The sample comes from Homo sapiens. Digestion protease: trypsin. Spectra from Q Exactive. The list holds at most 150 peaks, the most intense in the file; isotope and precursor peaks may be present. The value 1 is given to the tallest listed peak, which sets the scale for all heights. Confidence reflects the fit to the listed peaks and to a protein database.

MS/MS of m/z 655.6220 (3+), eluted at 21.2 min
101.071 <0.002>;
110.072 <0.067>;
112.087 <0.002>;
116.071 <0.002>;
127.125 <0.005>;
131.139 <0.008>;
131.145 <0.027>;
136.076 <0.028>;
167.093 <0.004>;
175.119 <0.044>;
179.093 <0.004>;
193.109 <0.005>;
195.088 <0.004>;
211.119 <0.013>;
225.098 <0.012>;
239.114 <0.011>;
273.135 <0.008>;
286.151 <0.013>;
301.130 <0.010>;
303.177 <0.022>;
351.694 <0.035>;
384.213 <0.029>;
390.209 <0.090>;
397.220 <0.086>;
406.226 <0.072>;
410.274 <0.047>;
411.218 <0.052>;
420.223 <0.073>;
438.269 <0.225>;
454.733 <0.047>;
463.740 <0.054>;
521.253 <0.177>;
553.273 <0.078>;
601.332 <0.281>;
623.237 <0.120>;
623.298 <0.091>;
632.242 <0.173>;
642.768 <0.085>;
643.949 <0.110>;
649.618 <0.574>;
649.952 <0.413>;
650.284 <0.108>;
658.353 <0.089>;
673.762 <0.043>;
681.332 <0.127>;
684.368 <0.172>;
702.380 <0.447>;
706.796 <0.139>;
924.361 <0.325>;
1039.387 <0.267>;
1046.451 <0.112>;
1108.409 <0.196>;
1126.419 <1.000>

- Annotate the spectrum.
  175.119 y1, 303.177 y2, 390.209 y3, 553.273 y4, 681.332 y5, 924.361 y6, 1039.387 y7, 1126.419 y8, 632.242 y9²⁺, 438.269 b2, 601.332 b3, 702.380 b4, 351.694 b4²⁺, 420.223 b5²⁺, 463.740 b6²⁺, 521.253 b7²⁺, 642.768 b8²⁺, 706.796 b9²⁺, 286.151 y2-NH3, 1108.409 y8-H2O, 623.237 y9-H2O²⁺, 673.762 y10-H2O²⁺, 684.368 b4-H2O, 411.218 b5-H2O²⁺, 454.733 b6-H2O²⁺, 410.274 a2, 649.618 parent-H2O³⁺, 211.119 internal TH-CO, 225.098 internal HS, 239.114 internal TH, 273.135 internal HY-CO, 301.130 internal HY, 101.071 immonium Q, 110.072 immonium H, 112.087 immonium R-NH3, 136.076 immonium Y, 127.125 tag reporter, 131.139 tag reporter, 131.145 tag reporter, 649.952 parent-H2O³⁺ iso1, 650.284 parent-H2O³⁺ iso2

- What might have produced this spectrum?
  (tmt)-AHYTHSDY(ph)QYSQR
Posterior probability: 99%

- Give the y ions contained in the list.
  y1, y2, y3, y4, y5, y6, y7, y8 and y9.